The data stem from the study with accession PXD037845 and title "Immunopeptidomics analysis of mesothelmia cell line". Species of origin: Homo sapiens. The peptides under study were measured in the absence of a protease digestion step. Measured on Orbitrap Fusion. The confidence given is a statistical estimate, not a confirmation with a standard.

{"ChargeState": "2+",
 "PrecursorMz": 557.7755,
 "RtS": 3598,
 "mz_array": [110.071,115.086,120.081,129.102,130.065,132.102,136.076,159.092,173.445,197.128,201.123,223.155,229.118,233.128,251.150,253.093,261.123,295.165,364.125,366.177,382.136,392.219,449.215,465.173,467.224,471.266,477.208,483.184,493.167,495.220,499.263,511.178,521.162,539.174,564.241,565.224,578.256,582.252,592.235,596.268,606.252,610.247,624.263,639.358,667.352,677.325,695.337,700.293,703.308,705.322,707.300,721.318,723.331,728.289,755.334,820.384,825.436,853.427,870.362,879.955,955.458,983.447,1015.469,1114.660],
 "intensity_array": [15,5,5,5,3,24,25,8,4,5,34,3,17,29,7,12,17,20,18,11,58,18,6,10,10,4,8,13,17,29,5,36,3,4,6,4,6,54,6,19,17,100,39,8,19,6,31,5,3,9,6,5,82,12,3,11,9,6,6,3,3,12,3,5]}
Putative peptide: VEEDHIPYI
Confidence in the match: 0.70
Other contenders: VEEHDIPYI [0.25]
The order of two neighbouring residues is in doubt.
Measured neutral mass: 1113.536 Da
Fragment matches for the leading candidate: y1 (132.102), y2 (295.165), y3 (392.219), y8 (1015.469), b2 (229.118), b5 (610.247), b6 (723.331), b7 (820.384), b8 (983.447), b5-H2O (592.235), b6-H2O (705.322), a2 (201.123), a5 (582.252), a6 (695.337), a8 (955.458), internal EDH-H2O (364.125), internal DHI (366.177), internal EDH (382.136), internal EDHI (495.220), internal EEDH (511.178), imm. H (110.071), imm. Y (136.076)